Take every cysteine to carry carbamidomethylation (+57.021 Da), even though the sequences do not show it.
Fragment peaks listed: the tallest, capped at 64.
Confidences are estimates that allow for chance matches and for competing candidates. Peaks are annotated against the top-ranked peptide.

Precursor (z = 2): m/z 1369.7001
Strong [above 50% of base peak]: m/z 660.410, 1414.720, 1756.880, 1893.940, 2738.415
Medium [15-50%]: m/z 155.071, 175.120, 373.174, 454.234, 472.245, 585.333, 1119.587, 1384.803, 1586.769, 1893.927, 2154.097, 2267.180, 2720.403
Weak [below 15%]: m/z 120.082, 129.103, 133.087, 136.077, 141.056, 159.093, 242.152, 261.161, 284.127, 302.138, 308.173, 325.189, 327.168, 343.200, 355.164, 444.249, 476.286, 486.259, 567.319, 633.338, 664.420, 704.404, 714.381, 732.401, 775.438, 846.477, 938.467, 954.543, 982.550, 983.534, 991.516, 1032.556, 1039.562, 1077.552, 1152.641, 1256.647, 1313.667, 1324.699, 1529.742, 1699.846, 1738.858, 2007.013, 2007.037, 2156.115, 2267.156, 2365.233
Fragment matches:
120.082 → F immonium
159.093 → W immonium
175.120 → y1
242.152 → internal AAV
261.161 → internal IF
284.127 → b3-H2O
302.138 → b3
308.173 → internal LHG
343.200 → internal TAAV
355.164 → b4-H2O
373.174 → b4
444.249 → a5
454.234 → b5-H2O
472.245 → b5
476.286 → y4
567.319 → b6-H2O
585.333 → b6
660.410 → y6
704.404 → a7
714.381 → b7-H2O
732.401 → b7
775.438 → y7
846.477 → y8
938.467 → y18-H2O 2+
954.543 → a9
982.550 → b9
1032.556 → y9
1039.562 → b10
1077.552 → y20 2+
1119.587 → y10
1152.641 → b11
1256.647 → y11
1313.667 → y12
1324.699 → b13
1414.720 → y13
1529.742 → y14
1586.769 → y15
1699.846 → y16
1738.858 → y17-H2O
1756.880 → y17
1893.927 → y18
2007.013 → y19
2154.097 → y20
2267.156 → y21
2738.415 → precursor
Candidate peptides:
#1 ETAAVIFLHGLGDTGHSWADALSTIR (confident, 99%)
Modified residues: none
Elemental formula: C122H188N34O38
Calculated mass: 2737.3824 Da
Precursor mass error: +1.2 ppm
Bond coverage: 20 of 25
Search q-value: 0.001
Source protein: Acyl-protein thioesterase 2 (LYPLA2, O95372)
Position in protein: 23-48
Organism: Homo sapiens
Observed mass: 2737.386 Da
Order not shown by the fragments: E1-A3, A21-L22, S23-I25

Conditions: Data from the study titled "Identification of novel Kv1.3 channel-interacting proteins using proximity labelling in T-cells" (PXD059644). Sample species: Homo sapiens. Recorded for this sample: strain: Jurkat clone E6-1; material: cells; medium: RPMI-1640 with 10% FBS. Protein cleavage by trypsin. Source instrument: Q Exactive. The software merged each recognised isotope cluster into one peak at charge 1.